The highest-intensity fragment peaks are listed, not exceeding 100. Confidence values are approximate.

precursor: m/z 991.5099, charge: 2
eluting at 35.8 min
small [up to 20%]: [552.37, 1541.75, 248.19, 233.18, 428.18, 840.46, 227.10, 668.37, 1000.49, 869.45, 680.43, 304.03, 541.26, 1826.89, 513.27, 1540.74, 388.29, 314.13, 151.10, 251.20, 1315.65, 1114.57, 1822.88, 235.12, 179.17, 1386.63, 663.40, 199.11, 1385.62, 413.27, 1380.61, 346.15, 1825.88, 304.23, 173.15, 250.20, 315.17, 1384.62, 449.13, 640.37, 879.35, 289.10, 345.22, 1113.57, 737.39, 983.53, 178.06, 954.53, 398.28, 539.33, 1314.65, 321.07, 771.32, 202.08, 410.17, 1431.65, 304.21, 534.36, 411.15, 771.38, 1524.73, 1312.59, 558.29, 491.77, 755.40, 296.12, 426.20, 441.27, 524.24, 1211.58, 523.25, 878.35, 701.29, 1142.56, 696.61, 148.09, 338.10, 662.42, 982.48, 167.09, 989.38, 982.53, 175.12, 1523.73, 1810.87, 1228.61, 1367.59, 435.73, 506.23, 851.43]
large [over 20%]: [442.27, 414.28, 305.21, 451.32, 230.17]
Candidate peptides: {"[TMTpro]-HPESNLC[Carbamidomethyl]C[Carbamidomethyl]QTK[TMTpro]": 0.99}
Formula: C70[13C]14H138N20[15N]4O26S2 | Calculated mass: 1981.0007 Da | Precursor error: +2.3 ppm | Precursor neutral mass: 1981.005 Da
Fragment annotation: 442.27 (b(1)), 414.28 (a(1)), 305.21 (cleaved tag), 451.32 (y(1)), 552.37 (y(2)), 428.18 (internal PESN), 840.46 (y(4)), 227.10 (internal PE), 668.37 (b(3)), 1000.49 (y(5)), 869.45 (b(5)), 680.43 (y(3)), 541.26 (internal PESNL), 1540.74 (y(10)), 314.13 (internal PES), 663.40 (y(3)-NH3), 199.11 (internal PE-CO), 315.17 (internal SNL), 449.13 (internal C[Carbamidomethyl]C[Carbamidomethyl]Q), 640.37 (a(3)), 289.10 (internal C[Carbamidomethyl]Q), 1113.57 (y(6)), 737.39 (b(4)-H2O), 954.53 (a(6)), 539.33 (b(2)), 1314.65 (y(8)), 321.07 (internal C[Carbamidomethyl]C[Carbamidomethyl]), 202.08 (internal SN), 534.36 (y(2)-H2O), 491.77 (b(6)(2+)), 755.40 (b(4)), 296.12 (internal PES-H2O), 701.29 (internal PESNLC[Carbamidomethyl]), 1142.56 (b(7)), 662.42 (y(3)-H2O), 982.48 (y(5)-H2O), 982.53 (b(6)), 851.43 (b(5)-H2O)

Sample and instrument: The sample analysed here came from Rattus norvegicus. Conditions of this sample: strain: Wistar (RjHan:WI), male; material: liver; fraction: 1. Cleaved with trypsin. Peptides were fragmented with HCD and the spectra were recorded on Q Exactive HF.